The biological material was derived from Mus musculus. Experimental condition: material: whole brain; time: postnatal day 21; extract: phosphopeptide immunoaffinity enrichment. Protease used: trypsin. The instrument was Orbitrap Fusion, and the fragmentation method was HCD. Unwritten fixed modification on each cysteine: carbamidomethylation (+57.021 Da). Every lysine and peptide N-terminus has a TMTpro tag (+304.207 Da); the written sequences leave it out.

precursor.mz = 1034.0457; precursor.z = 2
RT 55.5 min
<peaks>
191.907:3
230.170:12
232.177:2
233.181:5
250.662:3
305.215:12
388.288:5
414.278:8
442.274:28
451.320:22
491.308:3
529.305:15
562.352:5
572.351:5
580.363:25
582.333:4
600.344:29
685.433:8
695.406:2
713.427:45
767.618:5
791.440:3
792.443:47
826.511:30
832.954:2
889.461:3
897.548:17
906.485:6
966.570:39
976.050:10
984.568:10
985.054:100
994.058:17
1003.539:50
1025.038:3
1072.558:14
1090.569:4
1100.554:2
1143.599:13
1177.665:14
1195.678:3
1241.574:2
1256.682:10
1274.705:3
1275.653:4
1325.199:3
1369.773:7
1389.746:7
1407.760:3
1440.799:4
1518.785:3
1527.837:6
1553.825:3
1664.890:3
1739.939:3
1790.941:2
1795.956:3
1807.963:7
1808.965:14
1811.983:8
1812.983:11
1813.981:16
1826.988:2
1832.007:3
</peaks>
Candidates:
  HSAILAS[Phospho]PNPDEK	99%
Calculated mass: 2066.0695 Da
Backbone bonds with an ion: 11 of 12
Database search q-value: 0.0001
Source protein: Syntaxin-1A (Stx1a, O35526)
Position in protein: 58-70
Organism: Mus musculus
Observed mass: 2066.077 Da
Residues whose order the peaks leave open: P10-D11
Ion assignments: 305.215 is whole tag, 414.278 is a1, 442.274 is b1, 451.320 is y1, 529.305 is b2, 562.352 is y2-H2O, 572.351 is a3, 580.363 is y2, 582.333 is b3-H2O, 600.344 is b3, 685.433 is a4, 713.427 is b4, 792.443 is y4, 826.511 is b5, 889.461 is y5-NH3, 897.548 is b6, 906.485 is y5, 966.570 is b7-H3PO4, 985.054 is precursor-H3PO4++, 1003.539 is y6, 1025.038 is precursor-H2O++, 1072.558 is y7-H3PO4, 1143.599 is b8-H2O, 1177.665 is b9-H3PO4, 1241.574 is y8, 1256.682 is y9-H3PO4, 1275.653 is b9, 1369.773 is y10-H3PO4, 1389.746 is b11-H3PO4, 1440.799 is y11-H3PO4, 1518.785 is b12-H3PO4, 1527.837 is y12-H3PO4